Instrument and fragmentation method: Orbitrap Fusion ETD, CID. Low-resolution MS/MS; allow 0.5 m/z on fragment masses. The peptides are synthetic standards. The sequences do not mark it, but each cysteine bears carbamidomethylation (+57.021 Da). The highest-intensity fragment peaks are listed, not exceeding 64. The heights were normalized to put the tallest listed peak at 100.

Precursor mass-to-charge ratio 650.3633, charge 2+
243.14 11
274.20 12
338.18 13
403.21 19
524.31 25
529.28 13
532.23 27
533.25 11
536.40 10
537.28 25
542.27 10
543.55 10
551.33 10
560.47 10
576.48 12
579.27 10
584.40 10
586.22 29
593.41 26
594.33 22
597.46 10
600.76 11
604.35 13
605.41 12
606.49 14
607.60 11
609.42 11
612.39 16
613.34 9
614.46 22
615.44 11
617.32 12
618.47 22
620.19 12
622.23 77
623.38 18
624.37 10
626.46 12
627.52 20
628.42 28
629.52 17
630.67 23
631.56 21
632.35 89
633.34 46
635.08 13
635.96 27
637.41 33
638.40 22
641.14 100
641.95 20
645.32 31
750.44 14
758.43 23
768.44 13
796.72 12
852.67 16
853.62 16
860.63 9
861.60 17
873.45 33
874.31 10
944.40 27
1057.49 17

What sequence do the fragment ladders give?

With m/z 650.3633 and charge 2+, the precursor has a neutral mass of 1298.712 Da.

Start at 19.018 (water plus a proton) and follow the y series from the C-terminus:
y2 274.20: +255.18 = a gap, perhaps R + V
y3 403.21: +129.01 = E
y4 532.23: +129.02 = E
y5 645.32: +113.09 = L/I
y6 758.43: +113.11 = L/I
y7 873.45: +115.02 = D
y8 944.40: +70.95 = A
y9 1057.49: +113.09 = L/I
From the end of the y ladder to the whole peptide (MH+): 242.23 = a gap, perhaps E + L/I, or K/Q + N

b fragments, read from the N-terminus, starting with one proton (1.007):
b2 243.14: +242.13 = a gap, perhaps E + L/I, or K/Q + N
b 542.27: +299.13 = a gap, perhaps L/I + W
b 768.44: +226.17 = a gap, perhaps E + P, or L/I + L/I

Partial sequence: <242.13>LADLLEE<255.18>. Leu and Ile weigh the same, so both are written L.

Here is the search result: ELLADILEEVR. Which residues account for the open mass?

Gap 242.13 -> EL (242.127)
Gap 255.18 -> VR (255.170)
Total: 1298.708 Da calculated, 1298.712 Da from the precursor.

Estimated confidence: 99%
Peak assignments: 243.14 = b2, 274.20 = y2, 338.18 = b3-H2O, 403.21 = y3, 524.31 = b5-H2O, 529.28 = y9++, 532.23 = y4, 533.25 = y4 M+1, 542.27 = b5, 637.41 = b6-H2O, 641.14 = p-H2O++, 645.32 = y5, 750.44 = b7-H2O, 758.43 = y6, 768.44 = b7, 873.45 = y7, 874.31 = y7 M+1, 944.40 = y8, 1057.49 = y9